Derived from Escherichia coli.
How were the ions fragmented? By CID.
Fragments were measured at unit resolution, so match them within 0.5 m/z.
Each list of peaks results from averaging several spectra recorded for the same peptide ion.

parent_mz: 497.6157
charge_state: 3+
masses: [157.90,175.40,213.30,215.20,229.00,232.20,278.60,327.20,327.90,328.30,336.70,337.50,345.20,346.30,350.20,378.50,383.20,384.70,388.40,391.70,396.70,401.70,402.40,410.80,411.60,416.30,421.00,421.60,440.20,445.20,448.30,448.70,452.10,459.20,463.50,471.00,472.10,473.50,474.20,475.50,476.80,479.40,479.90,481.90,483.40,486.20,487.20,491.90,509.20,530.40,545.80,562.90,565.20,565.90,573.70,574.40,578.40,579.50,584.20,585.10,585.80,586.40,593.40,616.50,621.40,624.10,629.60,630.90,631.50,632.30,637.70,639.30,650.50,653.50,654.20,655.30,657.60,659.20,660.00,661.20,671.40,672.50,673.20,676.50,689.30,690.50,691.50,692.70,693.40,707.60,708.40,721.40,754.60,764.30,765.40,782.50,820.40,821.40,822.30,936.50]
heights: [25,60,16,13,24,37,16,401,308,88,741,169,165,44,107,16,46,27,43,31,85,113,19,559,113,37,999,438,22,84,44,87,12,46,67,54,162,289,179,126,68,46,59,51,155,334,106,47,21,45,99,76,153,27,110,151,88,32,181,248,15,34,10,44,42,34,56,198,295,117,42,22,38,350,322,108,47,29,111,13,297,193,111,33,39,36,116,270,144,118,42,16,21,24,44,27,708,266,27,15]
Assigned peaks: y3-18 = 327.20 | y3 = 345.20 | b3 = 350.20 | b7-18^2 = 401.70 | b7^2 = 410.80 | b4-18 = 445.20 | y4 = 473.50 | b10^2 = 573.70 | y5 = 574.40 | b5 = 578.40 | b5 13C = 579.50 | y6 = 671.40 | b6 = 691.50 | b7 = 820.40 | b7 13C = 821.40
First choice: IVHIDIEPTQIGR
Confidence: secure, 99%
Mods: none
Calculated monoisotopic mass: 1489.8253 Da
Matched intensity: 28%
Backbone bonds with an ion: 7 of 12
Source protein: Glyoxylate carboligase (gcl, P0AEP7)